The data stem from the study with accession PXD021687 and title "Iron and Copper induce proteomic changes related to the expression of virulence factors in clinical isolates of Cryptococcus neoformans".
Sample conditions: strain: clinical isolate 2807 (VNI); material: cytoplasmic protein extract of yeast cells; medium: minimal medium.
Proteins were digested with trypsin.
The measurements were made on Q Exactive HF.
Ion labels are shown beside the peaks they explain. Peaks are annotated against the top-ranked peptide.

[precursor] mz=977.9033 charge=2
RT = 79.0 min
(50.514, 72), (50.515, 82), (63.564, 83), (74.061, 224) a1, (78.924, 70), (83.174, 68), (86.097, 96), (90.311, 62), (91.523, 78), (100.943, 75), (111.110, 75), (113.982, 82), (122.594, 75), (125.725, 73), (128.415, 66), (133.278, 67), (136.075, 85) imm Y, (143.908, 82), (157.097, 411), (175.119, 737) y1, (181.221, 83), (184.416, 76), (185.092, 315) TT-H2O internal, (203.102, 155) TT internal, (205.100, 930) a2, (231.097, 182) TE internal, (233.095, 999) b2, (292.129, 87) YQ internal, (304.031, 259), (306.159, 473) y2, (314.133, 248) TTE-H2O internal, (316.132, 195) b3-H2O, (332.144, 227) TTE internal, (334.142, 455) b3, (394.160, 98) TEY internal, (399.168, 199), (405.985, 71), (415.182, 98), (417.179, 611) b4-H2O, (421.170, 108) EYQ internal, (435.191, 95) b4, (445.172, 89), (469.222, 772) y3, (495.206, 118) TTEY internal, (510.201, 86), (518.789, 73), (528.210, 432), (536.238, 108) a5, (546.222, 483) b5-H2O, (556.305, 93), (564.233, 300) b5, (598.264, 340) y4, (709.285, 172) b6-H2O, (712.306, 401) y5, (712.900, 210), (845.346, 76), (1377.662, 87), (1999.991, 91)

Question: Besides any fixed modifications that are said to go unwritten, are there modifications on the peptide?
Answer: No, nothing to report.

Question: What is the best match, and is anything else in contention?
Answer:
  TMTTEYQEQMNEYMR | 0.99

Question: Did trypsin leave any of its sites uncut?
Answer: No missed sites.

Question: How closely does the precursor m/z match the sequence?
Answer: The expected m/z is 977.9026, making the error +0.7 ppm.

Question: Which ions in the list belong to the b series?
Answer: b2, b3, b4 and b5.

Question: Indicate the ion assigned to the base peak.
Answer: The ion b2 accounts for m/z 233.095: the first 2 residues (TM), charge 1+.